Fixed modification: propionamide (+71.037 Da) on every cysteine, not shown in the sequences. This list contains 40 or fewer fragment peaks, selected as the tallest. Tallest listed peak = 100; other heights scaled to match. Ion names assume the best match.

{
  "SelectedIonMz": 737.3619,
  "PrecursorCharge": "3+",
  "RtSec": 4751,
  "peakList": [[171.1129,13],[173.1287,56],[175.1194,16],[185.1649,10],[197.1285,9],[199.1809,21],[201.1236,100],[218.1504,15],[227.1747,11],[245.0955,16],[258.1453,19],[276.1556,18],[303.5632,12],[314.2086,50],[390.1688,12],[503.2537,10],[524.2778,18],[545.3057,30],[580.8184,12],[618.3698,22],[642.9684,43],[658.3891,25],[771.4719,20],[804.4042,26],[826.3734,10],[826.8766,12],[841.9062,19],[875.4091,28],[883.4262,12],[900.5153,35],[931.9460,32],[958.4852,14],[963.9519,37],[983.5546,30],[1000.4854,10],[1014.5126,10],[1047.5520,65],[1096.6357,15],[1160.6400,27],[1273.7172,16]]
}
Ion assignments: no ion series assigned
Proposed peptide: no confident match
Measured neutral mass: 2209.064 Da

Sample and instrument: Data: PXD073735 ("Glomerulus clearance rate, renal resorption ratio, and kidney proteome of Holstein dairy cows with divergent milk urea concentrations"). Sample from Bos taurus. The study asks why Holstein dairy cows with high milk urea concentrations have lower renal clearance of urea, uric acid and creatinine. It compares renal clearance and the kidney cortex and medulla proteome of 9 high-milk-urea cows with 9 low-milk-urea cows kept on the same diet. Digestion was done with trypsin. These spectra were measured on Q Exactive HF.